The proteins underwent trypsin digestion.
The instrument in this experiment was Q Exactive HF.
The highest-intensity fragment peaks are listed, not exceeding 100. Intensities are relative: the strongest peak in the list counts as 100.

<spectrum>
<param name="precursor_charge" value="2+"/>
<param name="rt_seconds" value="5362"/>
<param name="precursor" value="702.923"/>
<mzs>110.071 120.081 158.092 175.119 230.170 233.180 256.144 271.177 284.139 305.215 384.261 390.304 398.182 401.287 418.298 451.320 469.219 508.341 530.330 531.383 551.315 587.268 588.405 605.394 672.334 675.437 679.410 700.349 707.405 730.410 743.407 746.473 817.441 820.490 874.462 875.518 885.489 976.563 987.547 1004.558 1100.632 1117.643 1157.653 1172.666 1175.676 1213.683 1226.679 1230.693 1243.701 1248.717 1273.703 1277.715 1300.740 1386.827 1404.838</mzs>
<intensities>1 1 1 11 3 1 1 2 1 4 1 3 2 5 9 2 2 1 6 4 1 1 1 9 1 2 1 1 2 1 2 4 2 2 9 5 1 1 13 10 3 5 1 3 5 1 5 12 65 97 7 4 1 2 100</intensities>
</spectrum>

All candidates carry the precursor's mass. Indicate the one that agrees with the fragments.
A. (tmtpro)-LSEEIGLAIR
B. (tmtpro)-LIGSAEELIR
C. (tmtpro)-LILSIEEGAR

Final answer: B, (tmtpro)-LIGSAEELIR.

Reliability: 0.99
Ions assigned: parent = 1404.838, y9 = 987.547, y1 = 175.119, b7 = 1004.558, b1 = 418.298, y8 = 874.462, y4 = 530.330, b6 = 875.518, y3 = 401.287, b8 = 1117.643, b2 = 531.383, b5 = 746.473, tag ion = 305.215, a1 = 390.304, b4 = 675.437, y2-17 = 271.177, y7 = 817.441, b3 = 588.405, y6 = 730.410, y1-17 = 158.092, a7 = 976.563, y3-17 = 384.261